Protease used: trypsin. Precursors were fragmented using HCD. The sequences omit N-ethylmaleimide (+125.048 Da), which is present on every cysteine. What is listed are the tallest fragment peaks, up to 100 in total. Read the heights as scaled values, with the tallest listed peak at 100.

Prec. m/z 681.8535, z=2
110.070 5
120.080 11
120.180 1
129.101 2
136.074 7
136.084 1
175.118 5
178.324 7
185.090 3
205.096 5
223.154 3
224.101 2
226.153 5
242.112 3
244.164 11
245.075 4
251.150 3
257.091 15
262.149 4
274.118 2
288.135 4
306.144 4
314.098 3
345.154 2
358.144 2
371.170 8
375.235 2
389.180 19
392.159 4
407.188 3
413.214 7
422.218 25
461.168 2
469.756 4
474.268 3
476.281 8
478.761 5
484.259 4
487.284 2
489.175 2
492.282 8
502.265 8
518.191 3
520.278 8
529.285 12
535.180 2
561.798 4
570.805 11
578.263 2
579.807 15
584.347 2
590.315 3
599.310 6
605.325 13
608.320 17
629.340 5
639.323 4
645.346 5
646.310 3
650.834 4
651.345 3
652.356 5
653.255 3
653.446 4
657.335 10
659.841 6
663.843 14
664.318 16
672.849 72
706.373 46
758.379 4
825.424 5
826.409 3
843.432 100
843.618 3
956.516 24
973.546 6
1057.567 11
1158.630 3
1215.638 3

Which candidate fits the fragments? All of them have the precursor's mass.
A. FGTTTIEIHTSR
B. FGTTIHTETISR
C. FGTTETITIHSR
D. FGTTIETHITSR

B, which is FGTTIHTETISR.

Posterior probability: 0.99
Annotation:
mz,ion
843.432,y7
672.849,prec-H2O(2+)
706.373,y6
422.218,y7(2+)
956.516,y8
389.180,b4-H2O
608.320,y11(2+)
579.807,y10(2+)
605.325,y5
529.285,y9(2+)
1057.567,y9
120.080,Imm-F
570.805,y10-H2O(2+)
657.335,b6
502.265,b5-H2O
476.281,y4
492.282,a5
520.278,b5
413.214,y7-H2O(2+)
599.310,y11-H2O(2+)
205.096,b2
478.761,y8(2+)
110.070,Imm-H
825.424,y7-H2O
629.340,a6
175.118,y1
288.135,b3-H2O
639.323,b6-H2O
758.379,b7
469.756,y8-H2O(2+)
306.144,b3
262.149,y2
407.188,b4
826.409,y7-NH3
1215.638,y11
251.150,int. IH
223.154,int. IH-CO
375.235,y3